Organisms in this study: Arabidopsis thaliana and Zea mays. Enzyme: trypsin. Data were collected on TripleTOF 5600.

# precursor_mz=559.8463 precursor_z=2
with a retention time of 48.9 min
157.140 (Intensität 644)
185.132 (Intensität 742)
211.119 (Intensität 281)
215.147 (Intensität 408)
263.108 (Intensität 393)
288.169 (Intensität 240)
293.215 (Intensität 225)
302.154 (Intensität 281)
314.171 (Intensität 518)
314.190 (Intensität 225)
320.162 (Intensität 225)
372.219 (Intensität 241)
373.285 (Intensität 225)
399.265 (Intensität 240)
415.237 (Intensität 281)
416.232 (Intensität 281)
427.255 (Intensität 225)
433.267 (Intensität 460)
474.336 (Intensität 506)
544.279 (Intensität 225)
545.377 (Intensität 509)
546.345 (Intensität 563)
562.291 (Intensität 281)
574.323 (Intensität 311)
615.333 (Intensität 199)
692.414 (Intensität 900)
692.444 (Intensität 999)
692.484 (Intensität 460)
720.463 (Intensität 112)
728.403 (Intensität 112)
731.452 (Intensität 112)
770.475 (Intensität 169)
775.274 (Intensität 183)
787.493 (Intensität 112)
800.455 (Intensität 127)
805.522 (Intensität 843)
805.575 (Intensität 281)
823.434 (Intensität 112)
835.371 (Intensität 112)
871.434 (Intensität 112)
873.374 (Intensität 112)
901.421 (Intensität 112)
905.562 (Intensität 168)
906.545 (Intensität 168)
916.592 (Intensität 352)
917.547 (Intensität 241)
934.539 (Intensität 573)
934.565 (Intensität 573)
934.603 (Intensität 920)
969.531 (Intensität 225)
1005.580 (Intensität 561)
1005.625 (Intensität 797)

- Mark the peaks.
  373.285 is y3 +IIK, 474.336 is y4 +T, 545.377 is y5 +A, 692.444 is y6 +F, 805.522 is y7 +I, 934.565 is y8 +E, 1005.580 is y9 +A, 185.132 is b2 +LA, 314.171 is b3 +E, 427.255 is b4 +I, 574.323 is b5 +F, 787.493 is y7-H2O, 917.547 is y8-NH3, 728.403 is b7-H2O, 157.140 is a2, 399.265 is a4, 302.154 is internal-FAT-H2O, 320.162 is internal-FAT

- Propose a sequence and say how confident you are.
  LAEIFATIIK (0.99)

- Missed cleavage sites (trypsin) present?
  Zero.